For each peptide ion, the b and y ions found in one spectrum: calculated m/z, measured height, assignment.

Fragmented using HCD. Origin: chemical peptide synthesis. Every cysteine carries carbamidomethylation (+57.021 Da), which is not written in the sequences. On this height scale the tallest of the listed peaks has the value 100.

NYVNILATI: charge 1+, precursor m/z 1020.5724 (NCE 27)
278.114(47)(b(2)+)  377.182(58)(b(3)+)  491.225(73)(b(4)+)
604.309(100)(b(5)+)  717.393(31)(b(6)+)  788.430(24)(b(7)+)
889.478(12)(b(8)+)

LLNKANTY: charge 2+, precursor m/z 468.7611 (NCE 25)
182.081(18)(y(1)+)  227.175(28)(b(2)+)  283.129(9)(y(2)+)
327.700(1)(b(6)++)  341.218(2)(b(3)+)  378.224(4)(b(7)++)
397.172(1)(y(3)+)  412.219(3)(y(7)++)  468.209(1)(y(4)+)
540.350(2)(b(5)+)  596.304(6)(y(5)+)  654.393(9)(b(6)+)
710.347(100)(y(6)+)  755.441(14)(b(7)+)  823.431(30)(y(7)+)

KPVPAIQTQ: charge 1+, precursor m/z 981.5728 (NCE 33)
147.076(7)(y(1)+)  226.155(9)(b(2)+)  248.124(11)(y(2)+)
325.223(35)(b(3)+)  376.183(13)(y(3)+)  422.276(4)(b(4)+)
489.267(7)(y(4)+)  493.313(16)(b(5)+)  606.397(47)(b(6)+)
657.357(100)(y(6)+)  734.456(29)(b(7)+)  756.425(6)(y(7)+)
835.504(14)(b(8)+)  853.478(9)(y(8)+)

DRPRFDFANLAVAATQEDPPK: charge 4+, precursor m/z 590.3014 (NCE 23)
147.113(9)(y(1)+)  171.113(4)(y(3)++)  244.166(8)(y(2)+)
263.133(4)(b(6)+++)  341.218(51)(y(3)+)  357.177(4)(y(6)++)
407.701(8)(y(7)++)  411.544(4)(b(10)+++)  435.223(13)(b(11)+++)
443.219(5)(y(8)++)  468.246(14)(b(12)+++)  478.738(5)(y(9)++)
491.925(21)(b(13)+++)  515.604(10)(b(14)+++)  549.286(9)(b(15)+++)
560.270(20)(b(9)++)  585.288(37)(y(5)+)  616.812(40)(b(10)++)
652.331(100)(b(11)++)  677.354(4)(y(13)++)  696.357(5)(y(19)+++)
701.865(72)(b(12)++)  713.346(17)(y(6)+)  737.383(50)(b(13)++)
772.902(35)(b(14)++)  814.394(27)(y(7)+)  823.426(11)(b(15)++)
885.431(24)(y(8)+)  956.468(23)(y(9)+)  1055.537(10)(y(10)+)

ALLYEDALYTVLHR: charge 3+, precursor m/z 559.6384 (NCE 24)
175.119(4)(y(1)+)  185.128(41)(b(2)+)  213.135(1)(y(3)++)
262.669(1)(y(4)++)  298.213(11)(b(3)+)  312.178(5)(y(2)+)
313.193(1)(y(5)++)  394.724(2)(y(6)++)  425.262(7)(y(3)+)
451.266(1)(y(7)++)  461.276(1)(b(4)+)  486.785(2)(y(8)++)
524.330(5)(y(4)+)  544.298(7)(y(9)++)  590.318(1)(b(5)+)
608.820(28)(y(10)++)  625.378(11)(y(5)+)  690.351(80)(y(11)++)
705.345(3)(b(6)+)  746.893(100)(y(12)++)  751.898(1)(b(13)++)
776.383(1)(b(7)+)  788.441(15)(y(6)+)  803.435(2)(y(13)++)
889.467(1)(b(8)+)  901.525(5)(y(7)+)  972.562(2)(y(8)+)
1087.589(4)(y(9)+)  1216.632(3)(y(10)+)  1379.695(1)(y(11)+)

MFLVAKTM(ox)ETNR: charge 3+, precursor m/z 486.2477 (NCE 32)
175.119(49)(y(1)+)  279.116(63)(b(2)+)  289.162(4)(y(2)+)
390.210(15)(y(3)+)  392.200(14)(b(3)+)  448.219(56)(y(7)++)
483.737(100)(y(8)++)  519.252(15)(y(4)+)  533.271(81)(y(9)++)
589.814(74)(y(10)++)  663.348(23)(y(11)++)  666.288(20)(y(5)+)
767.335(71)(y(6)+)  895.430(22)(y(7)+)  966.467(35)(y(8)+)
1065.536(8)(y(9)+)

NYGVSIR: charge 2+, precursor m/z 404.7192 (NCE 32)
175.119(18)(y(1)+)  278.114(8)(b(2)+)  288.203(4)(y(2)+)
335.135(3)(b(3)+)  375.235(33)(y(3)+)  474.303(19)(y(4)+)
531.325(100)(y(5)+)  694.388(9)(y(6)+)

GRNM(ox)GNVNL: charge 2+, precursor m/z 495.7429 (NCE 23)
132.102(22)(y(1)+)  246.145(46)(y(2)+)  373.174(25)(b(7)++)
430.196(40)(b(8)++)  646.273(24)(b(6)+)  745.341(100)(b(7)+)
859.384(27)(b(8)+)

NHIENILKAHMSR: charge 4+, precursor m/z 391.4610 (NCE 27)
175.119(7)(y(1)+)  197.099(3)(y(3)++)  247.622(2)(b(4)++)
252.109(45)(b(2)+)  262.151(20)(y(2)+)  265.629(19)(y(4)++)
281.494(5)(y(7)+++)  301.147(19)(y(5)++)  319.188(8)(y(8)+++)
361.185(2)(b(6)++)  365.193(94)(b(3)+)  365.195(94)(y(6)++)
393.191(37)(y(3)+)  421.737(100)(y(7)++)  437.912(5)(y(11)+++)
463.575(2)(b(12)+++)  483.598(3)(y(12)+++)  494.236(32)(b(4)+)
530.250(34)(y(4)+)  535.300(13)(y(9)++)  585.823(1)(b(10)++)
599.822(9)(y(10)++)  601.287(68)(y(5)+)  608.279(50)(b(5)+)
721.363(10)(b(6)+)  729.382(13)(y(6)+)  842.466(5)(y(7)+)

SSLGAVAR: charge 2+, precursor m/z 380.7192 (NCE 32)
175.071(12)(b(2)+)  175.119(16)(y(1)+)  208.634(1)(y(4)++)
246.156(4)(y(2)+)  293.687(1)(y(6)++)  345.177(1)(b(4)+)
345.224(9)(y(3)+)  416.262(14)(y(4)+)  473.283(100)(y(5)+)
586.367(31)(y(6)+)  673.399(4)(y(7)+)

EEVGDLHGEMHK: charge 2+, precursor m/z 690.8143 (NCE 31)
147.113(52)(y(1)+)  259.092(100)(b(2)+)  284.172(50)(y(2)+)
358.161(12)(b(3)+)  369.671(13)(y(6)++)  415.212(23)(y(3)+)
426.213(18)(y(7)++)  544.255(5)(y(4)+)  561.772(76)(y(10)++)
601.276(86)(y(5)+)  617.761(27)(b(11)++)  738.335(73)(y(6)+)
780.352(19)(b(7)+)  837.374(7)(b(8)+)  851.419(43)(y(7)+)
966.416(43)(b(9)+)  966.446(43)(y(8)+)  1023.468(87)(y(9)+)
1097.457(25)(b(10)+)  1122.536(39)(y(10)+)  1234.516(16)(b(11)+)

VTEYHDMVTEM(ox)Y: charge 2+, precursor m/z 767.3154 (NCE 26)
182.081(15)(y(1)+)  201.123(11)(b(2)+)  329.117(88)(y(2)+)
330.166(4)(b(3)+)  458.159(11)(y(3)+)  538.740(5)(b(9)++)
559.207(19)(y(4)+)  603.261(10)(b(10)++)  630.288(11)(b(5)+)
658.275(4)(y(5)+)  676.779(11)(b(11)++)  745.315(22)(b(6)+)
876.356(53)(b(7)+)  975.424(100)(b(8)+)  1041.402(4)(y(8)+)
1076.472(25)(b(9)+)  1205.514(55)(b(10)+)  1333.508(6)(y(10)+)
1352.550(14)(b(11)+)

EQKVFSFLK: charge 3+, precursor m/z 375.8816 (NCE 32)
147.113(100)(y(1)+)  204.136(3)(y(3)++)  258.108(3)(b(2)+)
260.197(83)(y(2)+)  321.186(6)(y(5)++)  407.265(32)(y(3)+)
434.768(17)(y(7)++)  485.272(4)(b(4)+)  494.297(76)(y(4)+)
641.366(24)(y(5)+)  740.434(10)(y(6)+)

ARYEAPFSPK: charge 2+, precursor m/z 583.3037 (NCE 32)
147.113(16)(y(1)+)  228.146(4)(b(2)+)  244.166(100)(y(2)+)
331.198(22)(y(3)+)  344.674(15)(b(6)++)  391.209(1)(b(3)+)
418.208(3)(b(7)++)  461.725(4)(b(8)++)  478.266(1)(y(4)+)
510.251(1)(b(9)++)  520.251(13)(b(4)+)  547.785(1)(y(9)++)
575.319(9)(y(5)+)  591.289(31)(b(5)+)  646.356(7)(y(6)+)
688.341(2)(b(6)+)  775.398(2)(y(7)+)  835.410(30)(b(7)+)
922.442(73)(b(8)+)  938.462(8)(y(8)+)  1019.495(1)(b(9)+)